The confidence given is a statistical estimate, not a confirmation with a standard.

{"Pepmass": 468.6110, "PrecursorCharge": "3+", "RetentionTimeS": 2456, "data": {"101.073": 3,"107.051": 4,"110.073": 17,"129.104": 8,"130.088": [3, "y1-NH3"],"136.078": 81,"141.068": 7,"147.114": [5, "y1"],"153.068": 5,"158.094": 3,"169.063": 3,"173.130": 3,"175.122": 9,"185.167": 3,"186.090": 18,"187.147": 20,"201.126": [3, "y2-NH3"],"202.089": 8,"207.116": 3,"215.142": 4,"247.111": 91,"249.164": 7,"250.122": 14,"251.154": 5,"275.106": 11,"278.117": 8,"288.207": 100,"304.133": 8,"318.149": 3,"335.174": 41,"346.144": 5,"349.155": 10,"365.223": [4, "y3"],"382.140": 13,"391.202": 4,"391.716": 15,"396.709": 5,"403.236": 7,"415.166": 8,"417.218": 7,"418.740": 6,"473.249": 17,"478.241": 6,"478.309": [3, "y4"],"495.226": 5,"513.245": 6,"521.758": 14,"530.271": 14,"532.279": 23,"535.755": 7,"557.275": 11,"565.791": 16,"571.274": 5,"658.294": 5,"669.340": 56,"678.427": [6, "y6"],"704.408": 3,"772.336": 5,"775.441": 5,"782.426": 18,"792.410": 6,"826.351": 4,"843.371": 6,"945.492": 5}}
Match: NKAVNQATVLFAK, 0.85; NAKVNQATVLFAK, 0.05
Modified residues: none | Elemental formula: C63H106N18O18 | Theoretical neutral mass: 1402.7932 Da | Bond coverage: 4 of 12 | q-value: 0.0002 | Protein match: Fructose-specific PTS transporter subunit EIIC (RAK27_05935, A0AAW9K4L0) | Protein positions: 70-82 | Observed mass: 1402.811 Da | Residues the ladder does not order: N1-A7, T8-V9, F11-A12

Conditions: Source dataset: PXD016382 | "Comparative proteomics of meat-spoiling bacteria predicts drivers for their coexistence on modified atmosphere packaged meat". Conditions of this sample: material: bacterial cells; medium: meat simulation medium; time: exponential growth phase. The protein sample was treated with trypsin for digestion. Measured on Q Exactive HF-X (HCD).